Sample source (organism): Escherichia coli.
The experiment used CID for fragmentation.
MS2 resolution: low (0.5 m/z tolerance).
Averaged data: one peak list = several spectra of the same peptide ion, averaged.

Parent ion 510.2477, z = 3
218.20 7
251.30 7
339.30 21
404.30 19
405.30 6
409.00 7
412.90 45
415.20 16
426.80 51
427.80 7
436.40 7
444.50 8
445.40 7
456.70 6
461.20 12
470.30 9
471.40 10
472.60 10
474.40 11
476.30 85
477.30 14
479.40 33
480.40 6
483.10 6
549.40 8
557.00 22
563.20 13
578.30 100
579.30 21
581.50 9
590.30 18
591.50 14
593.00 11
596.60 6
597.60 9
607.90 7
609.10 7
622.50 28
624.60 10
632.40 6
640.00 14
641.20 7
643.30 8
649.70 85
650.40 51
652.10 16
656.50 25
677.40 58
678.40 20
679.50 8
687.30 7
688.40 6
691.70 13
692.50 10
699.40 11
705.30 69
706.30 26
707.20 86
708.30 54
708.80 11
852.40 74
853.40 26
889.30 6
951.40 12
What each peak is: y2 +AK = 218.20, y4 +GE = 404.30, y5 +W = 590.30, y6 +D = 705.30, y7 +M(ox) = 852.40, y7++ = 426.80, y8 +V = 951.40, y8++ = 476.30, y11++ +PMV = 640.00, b2 +HI = 251.30, b4 +PM = 479.40, b5 +V = 578.30, b6 +V = 677.40, b6++ = 339.30, b7++ +M(ox) = 412.90, b8++ +D = 470.30, b9++ +W = 563.20, b11++ +GE = 656.50, b12++ +A = 691.70, b8-H2O++ or b4-H2O = 461.20, y4 13C = 405.30, b4 13C = 480.40, b5 13C = 579.30, b6 13C = 678.40, y6 13C = 706.30, y7 13C = 853.40
Possible sequences: {"HIPMVVM(ox)DWGEAK": "99%"}
Elemental formula: C68H105N17O19S2; Theoretical neutral mass: 1527.7214 Da; Intensity explained: 56%; Bonds covered: 9 of 12; Source protein: HTH-type transcriptional repressor PurR (purR, P0ACP7); Location: 139-151; Residues whose order the peaks leave open: H1-I2, P3-M4, G10-E11